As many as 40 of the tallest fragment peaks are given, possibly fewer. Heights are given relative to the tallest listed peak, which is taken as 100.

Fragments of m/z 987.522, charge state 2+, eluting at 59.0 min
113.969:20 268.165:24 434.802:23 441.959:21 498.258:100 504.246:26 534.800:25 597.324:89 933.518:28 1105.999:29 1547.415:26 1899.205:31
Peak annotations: 268.165 = b3 | 498.258 = b5 | 597.324 = b6
Proposed peptide: [Delta:H(2)C(2)]-ALGTEVIQLFPEKGNM[Oxidation]GK 40%; alternatively another sequence or form 60%
Observed mass: 1973.029 Da

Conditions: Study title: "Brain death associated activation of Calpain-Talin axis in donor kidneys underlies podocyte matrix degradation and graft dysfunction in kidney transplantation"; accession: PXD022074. The sample under study is from Homo sapiens. Sample details: run type: fraction series; material: kidney cortex biopsy, pooled; fraction: gel slice 11. Digestion of the proteins employed trypsin. The mass spectrometer was Q Exactive HF.